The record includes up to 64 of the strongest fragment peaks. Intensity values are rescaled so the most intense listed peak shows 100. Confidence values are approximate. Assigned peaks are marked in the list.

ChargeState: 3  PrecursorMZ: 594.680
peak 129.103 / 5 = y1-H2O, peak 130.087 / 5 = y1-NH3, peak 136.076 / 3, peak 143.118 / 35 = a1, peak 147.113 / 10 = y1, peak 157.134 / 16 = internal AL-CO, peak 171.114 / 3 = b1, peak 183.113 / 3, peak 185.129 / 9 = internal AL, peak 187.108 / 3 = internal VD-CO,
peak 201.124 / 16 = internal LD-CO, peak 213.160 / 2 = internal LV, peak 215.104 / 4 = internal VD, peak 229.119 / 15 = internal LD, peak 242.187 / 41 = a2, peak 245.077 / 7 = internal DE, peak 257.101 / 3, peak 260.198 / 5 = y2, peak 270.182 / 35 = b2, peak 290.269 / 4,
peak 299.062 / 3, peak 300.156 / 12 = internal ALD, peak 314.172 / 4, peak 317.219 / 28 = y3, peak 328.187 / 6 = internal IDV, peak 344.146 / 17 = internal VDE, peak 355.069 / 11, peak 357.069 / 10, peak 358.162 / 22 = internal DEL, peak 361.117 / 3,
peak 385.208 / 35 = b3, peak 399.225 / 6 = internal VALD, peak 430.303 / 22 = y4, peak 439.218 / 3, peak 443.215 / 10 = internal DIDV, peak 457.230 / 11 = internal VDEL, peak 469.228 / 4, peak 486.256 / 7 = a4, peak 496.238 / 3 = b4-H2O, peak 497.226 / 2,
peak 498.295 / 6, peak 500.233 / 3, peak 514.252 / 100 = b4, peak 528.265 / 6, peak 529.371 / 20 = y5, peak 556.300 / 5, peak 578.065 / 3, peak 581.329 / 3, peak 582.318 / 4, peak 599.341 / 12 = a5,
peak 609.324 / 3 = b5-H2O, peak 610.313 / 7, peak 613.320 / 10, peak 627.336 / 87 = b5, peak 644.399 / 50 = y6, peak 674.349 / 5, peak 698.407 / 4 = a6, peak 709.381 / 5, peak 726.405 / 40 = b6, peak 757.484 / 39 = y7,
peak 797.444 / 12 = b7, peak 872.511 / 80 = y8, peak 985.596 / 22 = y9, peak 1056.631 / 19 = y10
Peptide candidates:
* [Carbamidomethyl]-LVDELVALDIDVLGIK (confidence 0.75)
* LVD[Carbamidomethyl]ELVALDIDVLGIK (confidence 0.05)
* something else (confidence 0.20)
Same sequence; the site is what is uncertain.

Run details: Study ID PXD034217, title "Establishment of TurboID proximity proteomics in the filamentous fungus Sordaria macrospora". The sample comes from Sordaria macrospora. Conditions of this sample: material: mycelium; medium: Sordaria Westergaard's medium with 50 nM biotin and 40 mg/L arginine; time: 4 days growth; treatment: biotin boost 10 µM, 30 min; extract: biotin affinity purification (Strep-Tactin). The peptides result from digestion with trypsin. Data were collected on Q Exactive HF. Multiply charged fragments may be listed at their singly charged m/z, since the data were charge-deconvoluted.